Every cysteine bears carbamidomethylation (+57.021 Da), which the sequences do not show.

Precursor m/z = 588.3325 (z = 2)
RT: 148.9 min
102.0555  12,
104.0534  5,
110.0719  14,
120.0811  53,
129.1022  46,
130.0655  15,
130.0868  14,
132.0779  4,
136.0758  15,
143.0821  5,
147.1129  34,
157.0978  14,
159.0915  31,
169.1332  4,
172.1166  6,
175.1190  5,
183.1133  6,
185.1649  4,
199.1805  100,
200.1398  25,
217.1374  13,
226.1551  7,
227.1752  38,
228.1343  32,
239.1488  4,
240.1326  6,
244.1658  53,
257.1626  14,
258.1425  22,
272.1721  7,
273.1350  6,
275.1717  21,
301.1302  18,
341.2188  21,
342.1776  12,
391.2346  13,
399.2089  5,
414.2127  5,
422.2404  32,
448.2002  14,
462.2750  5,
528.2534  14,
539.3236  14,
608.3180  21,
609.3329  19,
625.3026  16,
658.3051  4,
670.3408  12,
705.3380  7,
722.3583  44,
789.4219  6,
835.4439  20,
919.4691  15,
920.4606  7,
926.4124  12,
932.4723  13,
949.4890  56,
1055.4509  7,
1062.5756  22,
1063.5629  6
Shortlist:
1. ILNINWFQK (prob. 99%)
Elemental formula: C57H86N14O13; Calculated monoisotopic mass: 1174.6499 Da; Precursor error: +0.5 ppm; Share of listed intensity explained: 67%; Bond coverage: 8 of 8; Residues the ladder does not order: none
Ion assignments: 120.0811 = Imm-F, 129.1022 = y1-18, 130.0868 = y1-17, 147.1129 = y1, 159.0915 = Imm-W, 199.1805 = a2, 200.1398 = internal LN-28, 227.1752 = b2, 228.1343 = internal LN, 257.1626 = y2-18, 258.1425 = y2-17, 273.1350 = internal NW-28, 275.1717 = y2, 301.1302 = internal NW, 341.2188 = b3, 342.1776 = internal NIN, 414.2127 = internal INW, 422.2404 = y3, 448.2002 = internal NWF, 528.2534 = internal NINW, 608.3180 = y4, 705.3380 = y5-17, 722.3583 = y5, 835.4439 = y6, 949.4890 = y7, 1062.5756 = y8

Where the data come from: Digested with trypsin. What were the spectra measured on? Q Exactive.